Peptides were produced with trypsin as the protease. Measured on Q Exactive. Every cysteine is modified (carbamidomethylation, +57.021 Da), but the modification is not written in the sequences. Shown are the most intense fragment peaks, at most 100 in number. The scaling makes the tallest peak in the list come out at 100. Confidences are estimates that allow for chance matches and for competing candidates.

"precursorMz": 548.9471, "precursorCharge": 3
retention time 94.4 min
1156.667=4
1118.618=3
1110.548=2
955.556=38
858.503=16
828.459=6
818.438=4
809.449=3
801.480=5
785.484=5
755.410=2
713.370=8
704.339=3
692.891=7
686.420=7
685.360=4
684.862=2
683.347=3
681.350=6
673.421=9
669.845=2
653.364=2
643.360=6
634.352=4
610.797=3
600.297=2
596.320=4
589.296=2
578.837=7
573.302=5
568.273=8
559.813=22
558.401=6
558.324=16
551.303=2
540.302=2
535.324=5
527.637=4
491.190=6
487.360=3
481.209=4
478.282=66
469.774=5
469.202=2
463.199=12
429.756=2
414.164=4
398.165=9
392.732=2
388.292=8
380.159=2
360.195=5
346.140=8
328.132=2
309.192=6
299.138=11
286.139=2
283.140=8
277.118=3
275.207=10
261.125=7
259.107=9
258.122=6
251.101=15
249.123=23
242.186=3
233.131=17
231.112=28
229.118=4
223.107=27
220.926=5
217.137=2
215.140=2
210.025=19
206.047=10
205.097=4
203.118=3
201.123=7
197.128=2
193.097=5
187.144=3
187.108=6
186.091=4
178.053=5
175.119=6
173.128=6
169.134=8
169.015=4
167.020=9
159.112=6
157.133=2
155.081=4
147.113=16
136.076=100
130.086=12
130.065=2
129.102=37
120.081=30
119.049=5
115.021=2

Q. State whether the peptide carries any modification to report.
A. No, none to report.

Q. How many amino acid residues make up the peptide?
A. It has 14 residues.

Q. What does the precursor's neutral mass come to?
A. The calculation (m/z − 1.00728) × 3 returns 1643.819 Da.

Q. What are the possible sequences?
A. EFSYYPGQDAVLKK
Confidence in the match: 99%
Competing matches: none

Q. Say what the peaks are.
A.
136.076 → imm(Y)
478.282 → y9++
955.556 → y9+
129.102 → y1-H2O+
120.081 → imm(F)
223.107 → int SY-CO
249.123 → a2+
559.813 → y10++
147.113 → y1+
858.503 → y8+
251.101 → int SY
130.086 → y1-NH3+
275.207 → y2+
398.165 → int PGQD
673.421 → y6+
259.107 → b2-H2O+
388.292 → y3+
568.273 → int PGQDAV
283.140 → int PGQ
346.140 → b3-H2O+
261.125 → int YP
558.401 → y5+
801.480 → y7+
155.081 → int PG
481.209 → int YYPG
414.164 → int SYY
242.186 → int LK
277.118 → b2+
487.360 → y4+
1118.618 → y10+
286.139 → int DAV
469.202 → int PGQDA
429.756 → y8++
392.732 → y7-NH3++
551.303 → y10-NH3++
684.862 → y12++

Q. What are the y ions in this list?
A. y1, y2, y3, y4, y5, y6, y7, y8, y9, y10 and y12.